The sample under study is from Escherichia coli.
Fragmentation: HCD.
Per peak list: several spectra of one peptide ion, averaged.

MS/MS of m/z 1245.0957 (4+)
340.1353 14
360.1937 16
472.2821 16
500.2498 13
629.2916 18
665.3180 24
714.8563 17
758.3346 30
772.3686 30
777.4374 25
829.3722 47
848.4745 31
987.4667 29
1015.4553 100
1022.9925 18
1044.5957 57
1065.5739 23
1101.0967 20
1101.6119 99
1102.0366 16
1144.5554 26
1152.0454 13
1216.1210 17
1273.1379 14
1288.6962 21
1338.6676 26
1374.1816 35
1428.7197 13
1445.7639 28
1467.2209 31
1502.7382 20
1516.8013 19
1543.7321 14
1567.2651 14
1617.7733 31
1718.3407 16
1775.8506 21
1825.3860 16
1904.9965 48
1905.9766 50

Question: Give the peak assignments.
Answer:
y7 777.4374
y8 +A 848.4745
y10 +PV 1044.5957
y11 +G 1101.6119
y14 +GTW 1445.7639
y15 +A 1516.8013
y18 +PYQ 1904.9965
y20++ +PK 1065.5739
y21++ +A 1101.0967
y24++ +DND 1273.1379
y25++ +M 1338.6676
y26++ +A 1374.1816
y27++ +W 1467.2209
y28++ +A 1502.7382
y29++ +E 1567.2651
y30++ +T 1617.7733
b4 500.2498
b5 +E 629.2916
b6 +E 758.3346
b7 +A 829.3722
b8 +W 1015.4553
b10++ +KW 665.3180
b11 +V 1428.7197
b11++ 714.8563
b12 +D 1543.7321
b12++ 772.3686
b16++ 987.4667
b17++ +A 1022.9925
y18 13C 1905.9766

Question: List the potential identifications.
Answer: RDEVEEAWKWVDSITEAWAMDNDAPKPYQAGTWGPVASVAMITR
Chance of being right: 0.99
Lower-ranked matches: none in contention

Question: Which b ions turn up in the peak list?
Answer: b4, b5, b6, b7, b8, b10, b11, b12, b16 and b17.

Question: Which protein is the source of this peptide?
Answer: Glucose-6-phosphate 1-dehydrogenase (zwf, P0AC53), residues 439 to 482.

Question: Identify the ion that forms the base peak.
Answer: Peak at m/z 1015.4553, assigned b8: the first 8 residues (RDEVEEAW), charge 1+.

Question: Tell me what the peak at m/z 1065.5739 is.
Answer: Assignment for m/z 1065.5739: y20++, i.e. the last 20 residues (PKPYQAGTWGPVASVAMITR), charge 2+.